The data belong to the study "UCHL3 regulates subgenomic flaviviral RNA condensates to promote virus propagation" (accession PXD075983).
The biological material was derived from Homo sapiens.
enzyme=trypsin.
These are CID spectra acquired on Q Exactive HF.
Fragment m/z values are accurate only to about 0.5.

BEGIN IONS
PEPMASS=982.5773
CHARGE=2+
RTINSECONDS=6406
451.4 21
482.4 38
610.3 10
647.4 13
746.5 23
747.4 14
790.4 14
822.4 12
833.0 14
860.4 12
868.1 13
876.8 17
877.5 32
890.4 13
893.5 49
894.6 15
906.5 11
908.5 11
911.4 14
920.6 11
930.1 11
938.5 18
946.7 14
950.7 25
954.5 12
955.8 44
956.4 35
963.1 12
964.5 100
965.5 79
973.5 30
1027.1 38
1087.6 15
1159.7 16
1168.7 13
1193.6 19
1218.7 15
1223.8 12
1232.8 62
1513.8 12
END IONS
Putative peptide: (tmtpro)-ENAQLLNMPVVK(tmtpro)
ID confidence: very strong
Monoisotopic mass: 1963.1422 Da
Precursor mass error: -1.1 ppm
Protein: HAUS augmin-like complex subunit 3 (HAUS3, Q68CZ6)
Position in protein: 342-353
Organism: Homo sapiens
Stretches of unproven order: E1-Q4, L6-N7, P9-V11
Annotated peaks: [(451.4, "y1"), (746.5, "y4"), (747.4, "b4"), (860.4, "b5"), (877.5, "y5"), (1087.6, "b7"), (1218.7, "b8"), (1513.8, "b11")]